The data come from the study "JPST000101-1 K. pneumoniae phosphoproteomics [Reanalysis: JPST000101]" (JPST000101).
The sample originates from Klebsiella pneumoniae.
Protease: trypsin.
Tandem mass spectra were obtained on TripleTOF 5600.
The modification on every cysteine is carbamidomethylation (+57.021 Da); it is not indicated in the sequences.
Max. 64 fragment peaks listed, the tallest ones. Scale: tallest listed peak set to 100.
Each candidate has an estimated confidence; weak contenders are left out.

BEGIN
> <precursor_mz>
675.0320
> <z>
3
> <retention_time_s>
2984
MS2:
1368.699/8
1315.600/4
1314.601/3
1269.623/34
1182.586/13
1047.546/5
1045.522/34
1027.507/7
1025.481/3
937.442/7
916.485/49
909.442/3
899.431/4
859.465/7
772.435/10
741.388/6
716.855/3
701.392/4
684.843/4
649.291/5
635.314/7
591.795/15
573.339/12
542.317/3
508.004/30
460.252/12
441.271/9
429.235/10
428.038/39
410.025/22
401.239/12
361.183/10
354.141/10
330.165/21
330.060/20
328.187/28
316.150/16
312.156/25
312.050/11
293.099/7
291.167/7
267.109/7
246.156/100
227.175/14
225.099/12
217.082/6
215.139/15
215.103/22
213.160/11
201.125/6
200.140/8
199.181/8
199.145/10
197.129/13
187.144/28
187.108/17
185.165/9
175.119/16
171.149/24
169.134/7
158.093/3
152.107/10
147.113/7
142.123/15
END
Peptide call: LTDVLLVSHEGSAQIVDAR (90%)
Formula: C87H147N25O30
Monoisotopic mass: 2022.0746 Da
Precursor error: -0.2 ppm
Intensity explained: 71%
Cleavages seen: 17 of 18
Order not shown by the fragments: L1-T2
Fragment annotation: y2 = 246.156, y9 = 916.485, y10 = 1045.522, y12 = 1269.623, internal DVL = 328.187, a2 = 187.144, b3-H2O = 312.156, internal DV = 215.103, b3 = 330.165, internal VS = 187.108, internal TDV = 316.150, y1 = 175.119, y11 2+ = 591.795, b2 = 215.139, internal LL = 227.175, b2-H2O = 197.129, y11 = 1182.586, internal SH = 225.099, y5 = 573.339, y4 = 460.252, a4 = 401.239, internal VL = 213.160, y3 = 361.183, internal SHE = 354.141, b4 = 429.235, y7 = 772.435, internal DVLL = 441.271, internal VL-CO = 185.165, internal LL-CO = 199.181, y13 = 1368.699, y8 = 859.465, internal HE = 267.109, y12 2+ = 635.314, y10-H2O = 1027.507, y14 2+ = 741.388, internal TD = 217.082, y13 2+ = 684.843, y6 = 701.392, b5 = 542.317, y1-NH3 = 158.093